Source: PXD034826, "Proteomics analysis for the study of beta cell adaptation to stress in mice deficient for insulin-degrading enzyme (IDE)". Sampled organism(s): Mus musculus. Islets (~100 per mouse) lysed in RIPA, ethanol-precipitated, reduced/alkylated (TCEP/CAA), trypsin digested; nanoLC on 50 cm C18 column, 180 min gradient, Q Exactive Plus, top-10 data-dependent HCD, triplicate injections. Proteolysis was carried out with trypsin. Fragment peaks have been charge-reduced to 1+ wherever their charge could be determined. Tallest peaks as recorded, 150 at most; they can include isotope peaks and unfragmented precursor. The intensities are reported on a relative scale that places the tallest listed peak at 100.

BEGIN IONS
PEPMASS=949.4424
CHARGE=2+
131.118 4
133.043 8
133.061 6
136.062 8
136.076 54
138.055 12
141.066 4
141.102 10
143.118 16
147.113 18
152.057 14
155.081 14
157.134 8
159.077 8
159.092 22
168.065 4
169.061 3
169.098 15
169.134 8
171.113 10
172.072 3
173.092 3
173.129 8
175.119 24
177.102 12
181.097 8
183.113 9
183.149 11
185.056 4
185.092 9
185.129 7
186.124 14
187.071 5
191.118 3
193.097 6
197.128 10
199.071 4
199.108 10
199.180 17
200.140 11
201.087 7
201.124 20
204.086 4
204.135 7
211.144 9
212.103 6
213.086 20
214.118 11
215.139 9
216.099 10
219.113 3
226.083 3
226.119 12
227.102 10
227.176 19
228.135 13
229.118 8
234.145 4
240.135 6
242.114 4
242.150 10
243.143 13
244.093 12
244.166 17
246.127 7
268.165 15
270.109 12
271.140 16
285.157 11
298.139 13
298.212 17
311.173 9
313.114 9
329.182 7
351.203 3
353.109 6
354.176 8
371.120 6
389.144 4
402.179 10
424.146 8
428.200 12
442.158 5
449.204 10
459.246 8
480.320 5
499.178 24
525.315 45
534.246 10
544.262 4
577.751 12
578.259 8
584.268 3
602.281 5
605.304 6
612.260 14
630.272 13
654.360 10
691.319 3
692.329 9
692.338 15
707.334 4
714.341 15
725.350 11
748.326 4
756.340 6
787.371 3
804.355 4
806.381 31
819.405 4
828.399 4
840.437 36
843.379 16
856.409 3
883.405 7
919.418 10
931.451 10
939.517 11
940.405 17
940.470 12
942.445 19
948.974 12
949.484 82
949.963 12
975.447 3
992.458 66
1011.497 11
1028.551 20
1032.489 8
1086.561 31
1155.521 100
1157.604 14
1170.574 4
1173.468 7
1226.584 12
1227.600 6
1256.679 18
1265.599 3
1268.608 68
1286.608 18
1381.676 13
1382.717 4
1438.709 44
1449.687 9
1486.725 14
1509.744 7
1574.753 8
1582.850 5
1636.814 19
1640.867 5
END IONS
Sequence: EGDSAGLLYWNSRPDAF 0.99
Chemical formula: C85H120N22O28; Theoretical neutral mass: 1896.8642 Da; Backbone bonds with an ion: 11 of 16; Source protein: Antigen peptide transporter 1 (Tap1, P21958); Protein's organism: Mus musculus; Order not fixed by the main ion series: E1-G2, D3-S4, P14-F17
Annotation:
* 449.204 = y4
* 605.304 = y5
* 692.338 = y6
* 806.381 = y7
* 992.458 = y8
* 1155.521 = y9
* 1268.608 = y10
* 1381.676 = y11
* 1438.709 = y12
* 1509.744 = y13
* 856.409 = y15(2+)
* 187.071 = b2
* 630.272 = b7
* 1449.687 = b13
* 725.350 = b13(2+)
* 219.113 = y2-H2O
* 975.447 = y8-NH3
* 169.061 = b2-H2O
* 371.120 = b4-H2O
* 442.158 = b5-H2O
* 499.178 = b6-H2O
* 612.260 = b7-H2O
* 159.077 = a2
* 602.281 = a7
* 216.099 = int. SAG
* 242.150 = int. AGL
* 329.182 = int. SAGL
* 544.262 = int. WNSR
* 136.076 = immonium Y
* 159.092 = immonium W